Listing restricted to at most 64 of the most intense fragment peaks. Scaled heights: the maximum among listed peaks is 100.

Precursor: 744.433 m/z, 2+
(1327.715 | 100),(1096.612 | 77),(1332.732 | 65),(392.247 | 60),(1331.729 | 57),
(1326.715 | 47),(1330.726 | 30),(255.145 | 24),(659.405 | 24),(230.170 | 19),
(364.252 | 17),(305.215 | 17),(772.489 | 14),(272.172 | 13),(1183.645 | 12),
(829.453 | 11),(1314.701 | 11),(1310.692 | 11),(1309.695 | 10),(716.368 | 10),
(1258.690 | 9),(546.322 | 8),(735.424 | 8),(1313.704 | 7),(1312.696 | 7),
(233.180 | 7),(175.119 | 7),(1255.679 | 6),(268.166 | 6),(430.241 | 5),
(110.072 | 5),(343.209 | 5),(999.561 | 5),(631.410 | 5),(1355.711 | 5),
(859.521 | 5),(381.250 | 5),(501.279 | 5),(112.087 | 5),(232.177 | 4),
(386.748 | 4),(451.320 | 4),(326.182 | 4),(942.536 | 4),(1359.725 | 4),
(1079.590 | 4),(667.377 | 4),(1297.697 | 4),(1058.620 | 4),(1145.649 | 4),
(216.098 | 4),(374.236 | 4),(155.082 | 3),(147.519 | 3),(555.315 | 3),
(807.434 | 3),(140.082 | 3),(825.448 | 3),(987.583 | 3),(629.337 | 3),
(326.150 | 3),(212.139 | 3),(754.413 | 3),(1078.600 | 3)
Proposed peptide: [+304.2071]-SPGIISQASAPR, probability 0.99
Matched intensity: 44%
Bonds covered: 11 of 11
Neutral mass: 1486.851 Da
Stretches of unproven order: none
Peaks accounted for:
- 112.09: imm(R-NH3)
- 175.12: y1
- 255.15: y2-NH3
- 268.17: internal PGI
- 272.17: y2
- 305.22: intact tag
- 326.18: y3-NH3
- 343.21: y3
- 364.25: a1
- 381.25: internal PGII
- 392.25: b1
- 430.24: y4
- 501.28: y5
- 546.32: b3
- 629.34: y6
- 631.41: a4
- 659.41: b4
- 716.37: y7
- 735.42: p-H2O 2+
- 772.49: b5
- 829.45: y8
- 859.52: b6
- 942.54: y9
- 987.58: b7
- 999.56: y10
- 1058.62: b8
- 1078.60: y11-H2O
- 1079.59: y11-NH3
- 1096.61: y11
- 1145.65: b9

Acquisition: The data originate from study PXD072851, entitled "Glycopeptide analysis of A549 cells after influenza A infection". Conditions of this sample: organism: Homo sapiens; influenza A virus; strain: A549; material: cells; fraction: F14. The peptides come from proteins digested with trypsin. Fragmentation technique: HCD.